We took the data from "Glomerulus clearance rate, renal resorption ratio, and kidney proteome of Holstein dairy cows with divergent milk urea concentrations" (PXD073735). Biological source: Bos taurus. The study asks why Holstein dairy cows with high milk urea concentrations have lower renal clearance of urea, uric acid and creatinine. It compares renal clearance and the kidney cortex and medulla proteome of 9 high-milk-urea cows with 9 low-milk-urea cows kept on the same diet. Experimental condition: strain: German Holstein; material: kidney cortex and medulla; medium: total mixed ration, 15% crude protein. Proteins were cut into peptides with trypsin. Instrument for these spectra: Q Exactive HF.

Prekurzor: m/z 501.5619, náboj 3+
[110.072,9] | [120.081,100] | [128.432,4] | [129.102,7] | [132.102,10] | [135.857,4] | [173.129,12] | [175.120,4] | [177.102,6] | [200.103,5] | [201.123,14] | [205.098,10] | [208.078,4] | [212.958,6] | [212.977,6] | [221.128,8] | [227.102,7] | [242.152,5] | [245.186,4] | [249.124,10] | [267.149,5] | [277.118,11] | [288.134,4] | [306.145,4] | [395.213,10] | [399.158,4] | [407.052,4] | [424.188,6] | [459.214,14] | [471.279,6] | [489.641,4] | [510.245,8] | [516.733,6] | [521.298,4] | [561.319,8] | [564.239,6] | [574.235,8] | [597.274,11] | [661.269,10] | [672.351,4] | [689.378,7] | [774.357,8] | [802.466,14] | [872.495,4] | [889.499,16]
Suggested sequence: FGTFEFLSN[Deamidated]HM[Oxidation]R
How sure: 0.95
Elemental formula: C68H95N17O20S | Error: -1.4 ppm | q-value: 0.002 | Protein: Tricarboxylate transport protein, mitochondrial (SLC25A1, P79110) | Position in protein: 102-113 | Species: Bos taurus | Order not fixed by the main ion series: F1-G2, F4-F6, H10-M11
Ion assignments:
[110.072,9] = imm H | [120.081,100] = imm F | [128.432,4] = unassigned | [129.102,7] = unassigned | [132.102,10] = unassigned | [135.857,4] = unassigned | [173.129,12] = int(LS-CO) | [175.120,4] = y1 | [177.102,6] = a2 | [200.103,5] = unassigned | [201.123,14] = int(LS) | [205.098,10] = b2 | [208.078,4] = unassigned | [212.958,6] = unassigned | [212.977,6] = unassigned | [221.128,8] = int(TF-CO) | [227.102,7] = unassigned | [242.152,5] = unassigned | [245.186,4] = unassigned | [249.124,10] = int(TF) | [267.149,5] = unassigned | [277.118,11] = int(FE) | [288.134,4] = b3-H2O | [306.145,4] = b3 | [395.213,10] = y3-CH4SO | [399.158,4] = unassigned | [407.052,4] = unassigned | [424.188,6] = int(FEF) | [459.214,14] = y3 | [471.279,6] = unassigned | [489.641,4] = unassigned | [510.245,8] = y4-CH4SO | [516.733,6] = y8-H2O²⁺ | [521.298,4] = unassigned | [561.319,8] = unassigned | [564.239,6] = unassigned | [574.235,8] = y4 | [597.274,11] = y5-CH4SO | [661.269,10] = y5 | [672.351,4] = unassigned | [689.378,7] = unassigned | [774.357,8] = y6 | [802.466,14] = unassigned | [872.495,4] = unassigned | [889.499,16] = unassigned